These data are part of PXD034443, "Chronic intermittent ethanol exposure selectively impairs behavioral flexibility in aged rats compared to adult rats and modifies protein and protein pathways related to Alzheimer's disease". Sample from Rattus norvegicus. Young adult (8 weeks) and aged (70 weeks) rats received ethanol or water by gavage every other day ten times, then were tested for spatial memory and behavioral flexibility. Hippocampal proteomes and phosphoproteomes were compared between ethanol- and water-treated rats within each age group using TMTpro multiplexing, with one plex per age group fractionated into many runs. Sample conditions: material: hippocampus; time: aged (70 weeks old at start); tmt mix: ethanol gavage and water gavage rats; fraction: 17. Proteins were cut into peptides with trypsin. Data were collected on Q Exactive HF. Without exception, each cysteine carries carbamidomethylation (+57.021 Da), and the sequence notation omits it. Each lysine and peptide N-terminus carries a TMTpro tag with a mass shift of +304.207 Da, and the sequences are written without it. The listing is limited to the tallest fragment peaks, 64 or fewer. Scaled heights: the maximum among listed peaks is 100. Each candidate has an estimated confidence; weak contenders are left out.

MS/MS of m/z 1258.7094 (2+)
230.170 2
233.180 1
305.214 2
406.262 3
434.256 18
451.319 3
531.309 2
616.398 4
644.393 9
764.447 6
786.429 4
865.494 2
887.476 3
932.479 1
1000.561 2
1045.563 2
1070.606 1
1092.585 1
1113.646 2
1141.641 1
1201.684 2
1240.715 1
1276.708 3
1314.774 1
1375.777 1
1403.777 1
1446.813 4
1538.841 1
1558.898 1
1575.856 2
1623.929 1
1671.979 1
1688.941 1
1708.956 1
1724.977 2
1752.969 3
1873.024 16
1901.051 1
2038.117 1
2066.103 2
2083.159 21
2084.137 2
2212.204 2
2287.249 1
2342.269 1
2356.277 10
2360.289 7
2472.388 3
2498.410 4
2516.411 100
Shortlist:
1. EPLPSLEAVYLITPSEK with a sodium ion in place of a proton (+21.982 Da) (unlocalised) - 0.90
Protein's organism: Rattus norvegicus
Measured neutral mass: 2515.404 Da
Ion assignments:
- 2516.411: precursor
- 2083.159: y16
- 434.256: b1
- 1873.024: y14
- 644.393: b3
- 786.429: y4
- 1446.813: y10
- 616.398: a3
- 887.476: y5
- 451.319: y1
- 406.262: a1
- 1276.708: y8
- 305.214: whole tag
- 2066.103: b16
- 1575.856: y11
- 531.309: b2
- 1000.561: y6
- 1113.646: y7
- 1070.606: b7
- 1240.715: b9
- 1141.641: b8
- 1375.777: y9
- 1688.941: y12
- 1403.777: b10
- 2038.117: a16